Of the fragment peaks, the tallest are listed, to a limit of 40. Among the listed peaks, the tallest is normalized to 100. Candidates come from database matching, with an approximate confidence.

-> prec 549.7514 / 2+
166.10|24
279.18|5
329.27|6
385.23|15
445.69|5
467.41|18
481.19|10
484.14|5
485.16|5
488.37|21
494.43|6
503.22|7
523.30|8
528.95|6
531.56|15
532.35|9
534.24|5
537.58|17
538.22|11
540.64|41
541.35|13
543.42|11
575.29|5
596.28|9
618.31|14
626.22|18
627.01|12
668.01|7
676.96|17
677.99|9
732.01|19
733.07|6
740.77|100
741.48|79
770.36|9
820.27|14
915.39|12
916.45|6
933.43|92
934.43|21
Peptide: TVQSSDSDLF (confidence 99%)
Formula: C46H71N11O20
Calculated monoisotopic mass: 1097.4877 Da
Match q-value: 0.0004
Protein match: Protocadherin Fat 4 (FAT4, Q6V0I7)
Location: 3232-3241
Stretches of unproven order: T1-Q3, S7-D8
Fragment annotation: y1 = 166.10, y2 = 279.18, b3 = 329.27, y4 = 481.19, b5 = 503.22, precursor-H2O++ = 540.64, y5 = 596.28, b6 = 618.31, y7 = 770.36, b8 = 820.27, b9-H2O = 915.39, b9 = 933.43, b9 M+1 = 934.43

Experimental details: Sampled organism(s): Homo sapiens. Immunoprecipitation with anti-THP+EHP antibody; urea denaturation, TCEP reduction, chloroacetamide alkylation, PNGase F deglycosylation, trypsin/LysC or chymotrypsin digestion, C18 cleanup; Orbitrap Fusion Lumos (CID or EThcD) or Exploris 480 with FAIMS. Recorded for this sample: method: Orbitrap Fusion Lumos, chymotrypsin digest, CID. Digest: chymotrypsin. Which fragmentation method? CID. MS2 resolution: low (0.5 m/z tolerance).